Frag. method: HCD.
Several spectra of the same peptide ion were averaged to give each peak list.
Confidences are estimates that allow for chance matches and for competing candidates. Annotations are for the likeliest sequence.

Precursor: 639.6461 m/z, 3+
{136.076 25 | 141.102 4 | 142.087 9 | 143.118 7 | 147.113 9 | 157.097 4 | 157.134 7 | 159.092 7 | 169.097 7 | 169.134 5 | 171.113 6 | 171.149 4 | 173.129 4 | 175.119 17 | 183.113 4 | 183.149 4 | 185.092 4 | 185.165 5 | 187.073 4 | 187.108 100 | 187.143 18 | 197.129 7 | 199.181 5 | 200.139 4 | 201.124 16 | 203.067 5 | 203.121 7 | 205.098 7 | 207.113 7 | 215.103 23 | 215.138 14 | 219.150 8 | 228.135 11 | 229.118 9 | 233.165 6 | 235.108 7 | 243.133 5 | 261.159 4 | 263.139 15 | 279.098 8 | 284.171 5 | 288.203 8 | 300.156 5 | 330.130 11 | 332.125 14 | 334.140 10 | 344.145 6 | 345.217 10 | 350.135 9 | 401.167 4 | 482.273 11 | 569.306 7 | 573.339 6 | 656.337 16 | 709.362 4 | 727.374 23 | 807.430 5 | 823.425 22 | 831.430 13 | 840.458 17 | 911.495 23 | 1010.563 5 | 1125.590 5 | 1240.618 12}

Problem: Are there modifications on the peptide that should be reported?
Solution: No, none to report.

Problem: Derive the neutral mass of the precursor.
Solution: It is 1915.916 Da, since (m/z − 1.00728) × 3 gives that value.

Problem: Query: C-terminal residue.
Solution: Lysine (K)

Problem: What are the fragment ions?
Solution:
| m/z | ion |
|---|---|
| 147.113 | y_1+ |
| 284.171 | y_2+ |
| 482.273 | y_4+ |
| 569.306 | y_5+ |
| 656.337 | y_6+ |
| 727.374 | y_7+ |
| 840.458 | y_8+ |
| 911.495 | y_9+ |
| 1010.563 | y_10+ |
| 1125.590 | y_11+ |
| 1240.618 | y_12+ |
| 215.103 | b_2+ |
| 330.130 | b_3+ |
| 709.362 | y_7-H2O+ |
| 823.425 | y_8-NH3+ |
| 187.108 | a_2+ |
| 143.118 | internal VA-CO |
| 157.097 | internal SP-CO |
| 171.113 | internal VA |
| 185.092 | internal SP |
| 201.124 | internal ID-CO |
| 203.067 | internal DS |
| 207.113 | internal SF-CO |
| 229.118 | internal ID |
| 233.165 | internal FI-CO |
| 235.108 | internal SF |
| 261.159 | internal FI |
| 332.125 | internal DSF-H2O |
| 344.145 | internal IDD |
| 350.135 | internal DSF |
| 401.167 | internal DDVA |

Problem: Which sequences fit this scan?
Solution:
1) DVDSFIDDVALASSPTHK 0.99

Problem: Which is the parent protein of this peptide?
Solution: Uncharacterized protein YegU (yegU, P76418), residues 148 to 165.

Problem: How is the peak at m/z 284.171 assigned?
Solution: That's y_2+ at m/z 284.171, in other words the last 2 residues (HK), charge 1+.

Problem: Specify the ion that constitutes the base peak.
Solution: Identity of m/z 187.108: a_2+ - the first 2 residues (DV), charge 1+, minus CO.

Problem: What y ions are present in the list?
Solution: y1, y2, y4, y5, y6, y7, y8, y9, y10, y11 and y12.